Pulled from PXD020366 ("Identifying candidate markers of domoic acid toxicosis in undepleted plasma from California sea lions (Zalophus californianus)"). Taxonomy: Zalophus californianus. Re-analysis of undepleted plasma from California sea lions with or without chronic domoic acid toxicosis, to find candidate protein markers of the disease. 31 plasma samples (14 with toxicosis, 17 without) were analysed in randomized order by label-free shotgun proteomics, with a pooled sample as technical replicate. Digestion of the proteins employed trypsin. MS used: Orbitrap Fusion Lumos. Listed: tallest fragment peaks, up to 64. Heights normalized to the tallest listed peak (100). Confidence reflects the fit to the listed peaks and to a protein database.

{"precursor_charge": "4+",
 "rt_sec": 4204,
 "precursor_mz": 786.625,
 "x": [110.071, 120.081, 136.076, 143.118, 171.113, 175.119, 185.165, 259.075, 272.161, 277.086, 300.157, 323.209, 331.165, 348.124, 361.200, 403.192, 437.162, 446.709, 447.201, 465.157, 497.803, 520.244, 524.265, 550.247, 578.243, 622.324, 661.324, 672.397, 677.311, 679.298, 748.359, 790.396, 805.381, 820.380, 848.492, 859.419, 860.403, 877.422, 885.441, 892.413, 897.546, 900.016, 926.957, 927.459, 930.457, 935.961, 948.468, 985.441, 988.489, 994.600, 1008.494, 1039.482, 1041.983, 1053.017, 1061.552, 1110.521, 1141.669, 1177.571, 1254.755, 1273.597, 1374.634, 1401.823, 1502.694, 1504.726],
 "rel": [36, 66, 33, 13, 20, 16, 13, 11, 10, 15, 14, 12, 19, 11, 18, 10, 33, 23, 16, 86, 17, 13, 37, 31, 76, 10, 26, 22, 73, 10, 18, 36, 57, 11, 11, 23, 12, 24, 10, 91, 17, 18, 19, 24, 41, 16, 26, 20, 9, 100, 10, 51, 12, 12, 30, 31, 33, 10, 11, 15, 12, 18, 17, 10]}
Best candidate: C[+39.9949]SPHLVLSALLTDNHGATYAFSGSHYWR (likely)
Fragment ions:
110.071 immonium H
120.081 immonium F
136.076 immonium Y
175.119 y1
272.161 internal-LSA
331.165 y4++
361.200 y2
403.192 y6++
437.162 a4
446.709 y7++
465.157 b4
520.244 y8++
524.265 y3
550.247 a5
578.243 b5
661.324 y4
677.311 b6
679.298 y11-NH3++
748.359 y5
790.396 b7
805.381 y6
820.380 y14++
859.419 b8-H2O
877.422 b8
885.441 b17++
892.413 y7
926.957 b18-H2O++
927.459 b18-NH3++
930.457 b9-H2O
935.961 b18++
948.468 b9
985.441 y17++
1008.494 b19-H2O++
1039.482 y8
1041.983 y18++
1053.017 b20++
1061.552 b10
1110.521 y9
1177.571 y21++
1273.597 y10
1374.634 y11
1502.694 y13